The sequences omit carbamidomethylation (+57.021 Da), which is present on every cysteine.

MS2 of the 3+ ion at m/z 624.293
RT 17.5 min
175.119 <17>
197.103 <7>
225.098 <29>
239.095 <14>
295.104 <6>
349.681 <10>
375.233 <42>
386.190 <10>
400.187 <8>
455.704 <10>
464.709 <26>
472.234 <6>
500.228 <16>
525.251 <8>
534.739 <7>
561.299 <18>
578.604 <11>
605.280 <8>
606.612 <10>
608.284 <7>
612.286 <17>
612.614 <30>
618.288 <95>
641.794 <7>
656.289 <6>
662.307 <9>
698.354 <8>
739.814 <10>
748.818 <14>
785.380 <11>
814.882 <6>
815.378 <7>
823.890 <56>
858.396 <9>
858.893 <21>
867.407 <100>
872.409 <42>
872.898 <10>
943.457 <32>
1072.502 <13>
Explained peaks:
175.119  y(1) +R
375.233  y(3) +IS
561.299  y(5) +AD
698.354  y(6) +H
349.681  y(6)++
785.380  y(7) +S
872.409  y(8) +S
943.457  y(9) +A
472.234  y(9)++
1072.502  y(10) +E
605.280  y(11)++ +H
823.890  y(15)++
867.407  y(16)++ +S
578.604  y(16)+++
225.098  b(2) +HS
525.251  b(5) +GSR
662.307  b(6) +H
400.187  b(7)++ +H
464.709  b(8)++ +E
500.228  b(9)++ +A
748.818  b(14)++
814.882  y(15)-H2O++
815.378  y(15)-NH3++
858.396  y(16)-H2O++
858.893  y(16)-NH3++
455.704  b(8)-H2O++
534.739  b(10)-H2O++
739.814  b(14)-H2O++
197.103  a(2)
618.288  precursor-H2O+++
Best match: HSGSRHHEASSHADISR
Conf.: 99%
Modified residues: none
Matched intensity: 85%
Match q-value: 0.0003
Source protein: Filaggrin (FLG, P20930)
Stretches of unproven order: G3-R5, A13-D14, I15-S16

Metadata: organism=Homo sapiens. Label-free proteomics of skin biopsies comparing lesional and normally looking (uninvolved) skin of plaque psoriasis patients with skin of healthy volunteers. Each patient gave a paired lesional and uninvolved biopsy; volunteers gave one biopsy each (5 per group). Differentially expressed proteins were examined for metabolic changes and estrogen-responsive proteins. Sample conditions: material: healthy skin; clinical group: healthy volunteer. Protease: trypsin. Instrument: Q Exactive (fragmentation by HCD).